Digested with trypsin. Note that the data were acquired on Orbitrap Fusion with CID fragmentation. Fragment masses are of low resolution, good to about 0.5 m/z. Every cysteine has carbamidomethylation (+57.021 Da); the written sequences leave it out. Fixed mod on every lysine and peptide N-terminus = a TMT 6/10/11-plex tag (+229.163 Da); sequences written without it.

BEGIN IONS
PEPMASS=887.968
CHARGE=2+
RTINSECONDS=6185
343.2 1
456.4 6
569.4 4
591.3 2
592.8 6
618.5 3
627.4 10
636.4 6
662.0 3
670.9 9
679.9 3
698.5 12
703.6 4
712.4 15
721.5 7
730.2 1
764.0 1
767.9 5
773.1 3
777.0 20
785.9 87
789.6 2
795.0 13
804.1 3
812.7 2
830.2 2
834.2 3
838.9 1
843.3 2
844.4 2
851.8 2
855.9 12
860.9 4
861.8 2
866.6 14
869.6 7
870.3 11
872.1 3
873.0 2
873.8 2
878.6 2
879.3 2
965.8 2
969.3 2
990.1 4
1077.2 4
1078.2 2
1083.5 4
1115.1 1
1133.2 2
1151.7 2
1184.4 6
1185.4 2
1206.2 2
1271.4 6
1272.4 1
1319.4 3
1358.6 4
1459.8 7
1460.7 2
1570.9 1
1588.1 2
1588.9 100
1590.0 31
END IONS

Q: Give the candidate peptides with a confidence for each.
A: LIIESPSNTSSTEPA (prob. 99%)

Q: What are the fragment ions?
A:
456.4	b(2)
569.4	b(3)
698.5	b(4)
1083.5	b(8)
1319.4	y(13)
1358.6	b(11)
1459.8	b(12)
1460.7	b(12) M+1
1588.9	b(13)
1590.0	b(13) M+1

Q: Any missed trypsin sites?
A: No.

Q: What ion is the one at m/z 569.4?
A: The ion b(3) accounts for m/z 569.4: the first 3 residues (LII), charge 1+.

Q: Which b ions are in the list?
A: b2, b3, b4, b8, b11, b12 and b13.